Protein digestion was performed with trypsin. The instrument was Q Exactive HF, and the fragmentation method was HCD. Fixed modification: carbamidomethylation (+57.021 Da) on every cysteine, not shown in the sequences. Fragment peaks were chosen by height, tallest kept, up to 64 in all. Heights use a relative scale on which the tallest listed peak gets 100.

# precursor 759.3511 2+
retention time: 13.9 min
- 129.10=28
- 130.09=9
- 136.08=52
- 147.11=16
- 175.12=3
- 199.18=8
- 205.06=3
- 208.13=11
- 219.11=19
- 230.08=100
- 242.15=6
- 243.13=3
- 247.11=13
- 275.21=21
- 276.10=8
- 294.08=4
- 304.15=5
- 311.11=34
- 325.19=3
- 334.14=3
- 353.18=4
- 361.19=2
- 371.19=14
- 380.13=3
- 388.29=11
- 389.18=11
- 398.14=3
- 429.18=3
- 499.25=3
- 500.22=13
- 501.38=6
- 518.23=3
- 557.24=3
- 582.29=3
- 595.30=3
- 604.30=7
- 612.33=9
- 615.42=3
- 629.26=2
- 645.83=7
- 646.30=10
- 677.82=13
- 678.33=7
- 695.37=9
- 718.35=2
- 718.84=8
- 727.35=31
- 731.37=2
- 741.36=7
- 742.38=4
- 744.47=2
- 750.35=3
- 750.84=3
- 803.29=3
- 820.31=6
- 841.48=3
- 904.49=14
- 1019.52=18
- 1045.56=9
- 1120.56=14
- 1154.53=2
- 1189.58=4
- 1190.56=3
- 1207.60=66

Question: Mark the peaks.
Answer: y1 = 147.11, y2 = 275.21, y3 = 388.29, y4 = 501.38, y5 = 615.42, y6 = 744.47, y7 = 904.49, y8 = 1019.52, y9 = 1120.56, y10 = 1207.60, y10^2 = 604.30, y11^2 = 677.82, b2 = 311.11, b3 = 398.14, y1-18 = 129.10, y1-17 = 130.09, y10-18 = 1189.58, y10-17 = 1190.56, y10-18^2 = 595.30, y11-64^2 = 645.83, b2-64 = 247.11, b3-64 = 334.14, b3-18 = 380.13, precursor-64^2 = 727.35, precursor-18^2 = 750.35, precursor-17^2 = 750.84, imm. Y = 136.08

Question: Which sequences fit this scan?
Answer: YM[Oxidation]STDCENLLKK, probability 99%

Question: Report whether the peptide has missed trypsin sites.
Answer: The enzyme failed to cut after K11, giving a count of 1.

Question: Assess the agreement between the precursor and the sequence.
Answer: Error in ppm: -1.7 (calculated m/z 759.3524).